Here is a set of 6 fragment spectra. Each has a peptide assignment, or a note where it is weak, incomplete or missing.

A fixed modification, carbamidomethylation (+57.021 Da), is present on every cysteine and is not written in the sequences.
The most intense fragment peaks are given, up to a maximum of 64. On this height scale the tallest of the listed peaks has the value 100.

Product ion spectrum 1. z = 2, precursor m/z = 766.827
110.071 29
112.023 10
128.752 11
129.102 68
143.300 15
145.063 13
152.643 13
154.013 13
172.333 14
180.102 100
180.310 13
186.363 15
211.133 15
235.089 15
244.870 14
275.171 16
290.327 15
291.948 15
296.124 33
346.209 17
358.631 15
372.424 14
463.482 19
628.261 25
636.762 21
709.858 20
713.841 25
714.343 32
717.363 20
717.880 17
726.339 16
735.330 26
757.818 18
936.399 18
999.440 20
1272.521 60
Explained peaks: none made
Best hit: none found

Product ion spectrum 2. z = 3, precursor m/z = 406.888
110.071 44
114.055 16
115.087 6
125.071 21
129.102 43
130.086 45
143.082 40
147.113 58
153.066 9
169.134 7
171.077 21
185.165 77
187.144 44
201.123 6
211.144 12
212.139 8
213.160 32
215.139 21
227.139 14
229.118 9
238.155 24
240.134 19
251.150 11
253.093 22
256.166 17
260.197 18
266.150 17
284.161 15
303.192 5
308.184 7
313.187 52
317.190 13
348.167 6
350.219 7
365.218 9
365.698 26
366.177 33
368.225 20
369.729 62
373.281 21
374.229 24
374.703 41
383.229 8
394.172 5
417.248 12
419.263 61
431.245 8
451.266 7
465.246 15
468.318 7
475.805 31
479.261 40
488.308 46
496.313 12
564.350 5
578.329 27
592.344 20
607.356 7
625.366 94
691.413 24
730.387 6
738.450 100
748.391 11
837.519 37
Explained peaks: Imm-H at 110.071, y(1)-H2O at 129.102, y(1)-NH3 at 130.086, y(1) at 147.113, b(2)-H3PO4 at 171.077, internal LV-CO at 185.165, y(3)^2+ at 187.144, internal DL-CO at 201.123, internal LV at 213.160, internal TL at 215.139, internal DL at 229.118, internal LH at 251.150, internal HD at 253.093, y(2) at 260.197, b(3)-H3PO4 at 284.161, y(5)^2+ at 313.187, b(6)-H3PO4^2+ at 317.190, internal VLH at 350.219, b(6)^2+ at 366.177, y(6)^2+ at 369.729, y(3) at 373.281, parent-H3PO4^3+ at 374.229, b(7)-H3PO4^2+ at 374.703, b(4)-H3PO4 at 383.229, y(7)^2+ at 419.263, b(8)-H3PO4^2+ at 431.245, internal VLHD at 465.246, y(8)^2+ at 475.805, internal LHDL at 479.261, y(4) at 488.308, b(5)-H3PO4 at 496.313, y(5)-H2O at 607.356, y(5) at 625.366, y(6) at 738.450, y(7) at 837.519
Best hit: S(+79.97)TLVLHDLLK
Assignment confidence: 60%
Runners-up: ST(+79.97)LVLHDLLK (prob. 40%)

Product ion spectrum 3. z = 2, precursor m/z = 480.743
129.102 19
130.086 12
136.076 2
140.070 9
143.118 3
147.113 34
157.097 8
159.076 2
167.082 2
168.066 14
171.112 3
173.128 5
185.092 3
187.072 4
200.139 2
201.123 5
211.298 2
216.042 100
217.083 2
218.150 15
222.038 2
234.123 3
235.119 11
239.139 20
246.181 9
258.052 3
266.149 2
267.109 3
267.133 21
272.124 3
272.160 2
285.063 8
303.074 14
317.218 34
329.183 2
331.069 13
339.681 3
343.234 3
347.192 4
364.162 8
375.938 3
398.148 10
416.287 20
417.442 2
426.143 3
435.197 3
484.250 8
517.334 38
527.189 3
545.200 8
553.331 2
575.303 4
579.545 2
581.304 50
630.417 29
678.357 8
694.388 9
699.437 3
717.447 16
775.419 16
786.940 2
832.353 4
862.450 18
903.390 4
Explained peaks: y(1)-H2O at 129.102, y(1)-NH3 at 130.086, Imm-Y at 136.076, internal VA-CO at 143.118, y(1) at 147.113, internal VA at 171.112, internal SL-CO at 173.128, internal SL at 201.123, a(1) at 216.042, y(2) at 246.181, internal TVA at 272.160, a(2) at 303.074, y(3) at 317.218, b(2) at 331.069, y(4) at 416.287, b(3)-H2O at 426.143, y(5) at 517.334, b(4)-H2O at 527.189, b(4) at 545.200, y(6) at 630.417, y(7)-H2O at 699.437, y(7) at 717.447
Best hit: Y(+79.97)SLTVAVK
Assignment confidence: 99%
Runners-up: nothing close

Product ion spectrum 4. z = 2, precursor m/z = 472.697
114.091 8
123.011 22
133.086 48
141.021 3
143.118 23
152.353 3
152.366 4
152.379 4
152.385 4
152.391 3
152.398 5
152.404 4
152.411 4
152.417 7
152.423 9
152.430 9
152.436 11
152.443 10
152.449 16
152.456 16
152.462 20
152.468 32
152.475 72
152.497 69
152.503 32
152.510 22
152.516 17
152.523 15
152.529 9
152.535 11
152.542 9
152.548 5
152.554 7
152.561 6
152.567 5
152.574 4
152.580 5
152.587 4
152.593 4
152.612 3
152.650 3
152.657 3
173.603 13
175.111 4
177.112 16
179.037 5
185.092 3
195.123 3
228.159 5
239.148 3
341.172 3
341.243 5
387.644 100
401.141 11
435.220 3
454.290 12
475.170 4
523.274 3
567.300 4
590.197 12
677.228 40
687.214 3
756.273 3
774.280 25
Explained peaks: a(2) at 143.118, y(6)^2+ at 387.644, y(3) at 475.170, y(4) at 590.197, y(5) at 677.228, y(6)-H2O at 756.273, y(6) at 774.280
Best hit: GLPSDY(+79.97)GR
Assignment confidence: 99%
Runners-up: nothing close

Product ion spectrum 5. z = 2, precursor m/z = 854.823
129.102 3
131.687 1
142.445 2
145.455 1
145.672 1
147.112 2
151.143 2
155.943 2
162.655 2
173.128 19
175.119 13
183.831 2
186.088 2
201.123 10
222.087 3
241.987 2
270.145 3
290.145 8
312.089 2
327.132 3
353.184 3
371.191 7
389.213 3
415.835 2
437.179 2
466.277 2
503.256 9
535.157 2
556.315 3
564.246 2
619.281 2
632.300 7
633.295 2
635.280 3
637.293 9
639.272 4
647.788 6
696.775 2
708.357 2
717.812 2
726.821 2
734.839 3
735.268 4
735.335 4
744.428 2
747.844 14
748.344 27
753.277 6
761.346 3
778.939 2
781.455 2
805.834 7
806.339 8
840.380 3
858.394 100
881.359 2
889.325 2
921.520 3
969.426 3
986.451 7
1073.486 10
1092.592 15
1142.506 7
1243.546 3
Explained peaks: a(2) at 173.128, y(1) at 175.119, b(2) at 201.123, b(3)-H3PO4 at 270.145, y(2) at 290.145, b(4)-H3PO4 at 371.191, y(3) at 389.213, y(4) at 503.256, y(5) at 632.300, y(5) iso1 at 633.295, b(7)-H3PO4 at 753.277, y(6) at 761.346, parent-H3PO4^2+ at 805.834, parent-H3PO4^2+ iso1 at 806.339, y(7)-H2O at 840.380, y(7) at 858.394, y(8)-NH3 at 969.426, y(8) at 986.451, y(9) at 1073.486, y(10)-H3PO4 at 1142.506, y(11)-H3PO4 at 1243.546
Best hit: TVS(+79.97)TS(+79.97)SQPEENVDR
Assignment confidence: 80%
Runners-up: T(+79.97)VSTS(+79.97)SQPEENVDR (prob. 5%); TVST(+79.97)S(+79.97)SQPEENVDR (prob. 5%)

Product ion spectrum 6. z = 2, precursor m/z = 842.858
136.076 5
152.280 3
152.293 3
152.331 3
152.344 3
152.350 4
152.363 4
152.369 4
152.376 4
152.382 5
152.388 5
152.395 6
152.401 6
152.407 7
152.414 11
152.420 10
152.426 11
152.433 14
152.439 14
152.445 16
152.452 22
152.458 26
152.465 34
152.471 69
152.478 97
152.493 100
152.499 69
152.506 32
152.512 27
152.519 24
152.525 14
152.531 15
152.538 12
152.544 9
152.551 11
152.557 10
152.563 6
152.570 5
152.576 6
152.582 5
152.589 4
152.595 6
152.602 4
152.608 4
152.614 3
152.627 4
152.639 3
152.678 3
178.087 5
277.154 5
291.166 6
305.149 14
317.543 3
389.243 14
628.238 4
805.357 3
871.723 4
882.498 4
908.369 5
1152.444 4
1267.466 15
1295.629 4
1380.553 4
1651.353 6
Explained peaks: none made
Best hit: unidentified

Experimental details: Reanalysis of public phosphoproteomics data to estimate false localisation rate of phosphosites using a non-modifiable decoy amino acid (alanine, leucine, glycine, glutamate, aspartate, proline). These runs are a synthetic phosphopeptide library dataset with known phosphosites, used as an answer key to compare decoy-based, model-based and answer-key FLR estimates across search pipelines. No biological sample was used; the peptides were synthesised.